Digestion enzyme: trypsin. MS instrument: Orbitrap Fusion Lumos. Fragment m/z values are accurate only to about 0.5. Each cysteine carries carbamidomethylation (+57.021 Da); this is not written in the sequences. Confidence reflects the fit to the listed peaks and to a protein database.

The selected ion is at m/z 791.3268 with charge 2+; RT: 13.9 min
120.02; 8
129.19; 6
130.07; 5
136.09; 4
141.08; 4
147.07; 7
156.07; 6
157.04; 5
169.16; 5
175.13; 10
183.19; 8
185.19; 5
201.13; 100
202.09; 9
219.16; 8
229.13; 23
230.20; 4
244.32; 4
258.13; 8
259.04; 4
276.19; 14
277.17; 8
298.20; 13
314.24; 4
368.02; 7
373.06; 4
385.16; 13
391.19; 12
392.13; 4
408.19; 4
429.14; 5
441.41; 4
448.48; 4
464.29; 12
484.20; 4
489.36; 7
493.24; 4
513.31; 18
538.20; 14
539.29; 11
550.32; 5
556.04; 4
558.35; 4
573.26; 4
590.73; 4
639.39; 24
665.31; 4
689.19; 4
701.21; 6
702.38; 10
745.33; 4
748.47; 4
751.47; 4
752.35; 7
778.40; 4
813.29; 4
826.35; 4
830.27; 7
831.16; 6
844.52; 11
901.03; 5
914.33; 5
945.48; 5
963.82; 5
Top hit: DISSM(ox)AMEYFDEK - 0.60; alternatively DISSMAM(ox)EYFDEK - 0.40
Neutral mass: 1580.639 Da
Ions assigned for the leading candidate: {"y(1)": 147.07, "y(2)": 276.19, "y(3)": 391.19, "y(4)": 538.20, "y(5)": 701.21, "y(6)": 830.27, "b(2)": 229.13, "b(5)": 550.32, "b(7)": 752.35, "y(1)-H2O": 129.19, "y(2)-H2O": 258.13, "y(6)-NH3": 813.29, "b(3)-H2O": 298.20, "b(4)-H2O": 385.16, "a(2)": 201.13, "immonium F": 120.02, "immonium Y": 136.09, "y(3) M+1": 392.13}